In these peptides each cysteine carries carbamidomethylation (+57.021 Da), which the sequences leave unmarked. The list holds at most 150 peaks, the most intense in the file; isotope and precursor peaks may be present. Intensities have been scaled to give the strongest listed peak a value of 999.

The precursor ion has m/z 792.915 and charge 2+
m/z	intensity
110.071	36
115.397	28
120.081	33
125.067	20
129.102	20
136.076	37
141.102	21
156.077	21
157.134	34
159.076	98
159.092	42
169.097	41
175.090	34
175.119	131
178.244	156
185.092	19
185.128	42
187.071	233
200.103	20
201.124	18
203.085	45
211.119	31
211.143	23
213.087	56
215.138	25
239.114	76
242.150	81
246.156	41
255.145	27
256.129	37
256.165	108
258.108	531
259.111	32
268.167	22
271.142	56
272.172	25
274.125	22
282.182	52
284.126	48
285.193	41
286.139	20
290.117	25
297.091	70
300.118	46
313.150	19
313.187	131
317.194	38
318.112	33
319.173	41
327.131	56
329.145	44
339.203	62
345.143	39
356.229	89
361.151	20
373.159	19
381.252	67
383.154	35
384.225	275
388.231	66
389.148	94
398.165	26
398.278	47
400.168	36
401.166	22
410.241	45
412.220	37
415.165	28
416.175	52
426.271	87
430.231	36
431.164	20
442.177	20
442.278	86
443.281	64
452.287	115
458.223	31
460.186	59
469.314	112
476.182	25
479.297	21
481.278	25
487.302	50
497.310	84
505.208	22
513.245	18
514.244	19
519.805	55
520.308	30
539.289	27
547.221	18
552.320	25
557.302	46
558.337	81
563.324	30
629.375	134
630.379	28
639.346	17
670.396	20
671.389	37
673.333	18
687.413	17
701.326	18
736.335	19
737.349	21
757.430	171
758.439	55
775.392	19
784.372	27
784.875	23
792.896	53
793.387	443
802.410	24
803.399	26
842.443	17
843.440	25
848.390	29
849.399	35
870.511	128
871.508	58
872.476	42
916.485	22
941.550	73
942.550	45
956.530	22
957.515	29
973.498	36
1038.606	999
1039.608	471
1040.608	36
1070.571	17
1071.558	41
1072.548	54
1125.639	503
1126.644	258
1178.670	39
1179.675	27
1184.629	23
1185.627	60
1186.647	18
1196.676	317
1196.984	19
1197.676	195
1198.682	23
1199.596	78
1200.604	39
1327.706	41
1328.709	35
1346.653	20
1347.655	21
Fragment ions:
PA-CO internal: 141.102
AL-CO internal: 157.134
a2: 159.076
PA internal: 169.097
AM-CO internal: 175.090
y1: 175.119
SP internal: 185.092
AL internal: 185.128
b2: 187.071
QA internal: 200.103
AM internal: 203.085
LQ internal: 242.150
y2: 246.156
ASP internal: 256.129
b3: 258.108
b3 M+1: 259.111
QAA internal: 271.142
PAL internal: 282.182
MAS internal: 290.117
ALQ internal: 313.187
y3: 317.194
a4: 361.151
ALQA internal: 384.225
y4: 388.231
b4: 389.148
PALQ internal: 410.241
b5-H2O: 442.177
b5: 460.186
PALQA internal: 481.278
y5: 487.302
y11++: 519.805
y11++ M+1: 520.308
b6: 547.221
y6: 558.337
y12++: 563.324
y7: 629.375
y7 M+1: 630.379
y8: 757.430
y8 M+1: 758.439
y9: 870.511
y9 M+1: 871.508
y10: 941.550
y10 M+1: 942.550
y11: 1038.606
y11 M+1: 1039.608
y11 M+2: 1040.608
y12: 1125.639
y12 M+1: 1126.644
y13-H2O: 1178.670
y13-H2O M+1: 1179.675
y13: 1196.676
y13 M+1: 1197.676
y13 M+2: 1198.682
y14: 1327.706
y14 M+1: 1328.709
Proposed sequence: DAAMASPALQAAVAAAR - very strong
Theoretical neutral mass: 1583.8090 Da | Matched intensity: 61% | Bond coverage: 15 of 16 | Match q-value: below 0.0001

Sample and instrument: The sample comes from Moorella thermoacetica ATCC 39073. Proteolytic enzyme: trypsin. Spectra were recorded on Orbitrap Fusion Lumos using HCD fragmentation.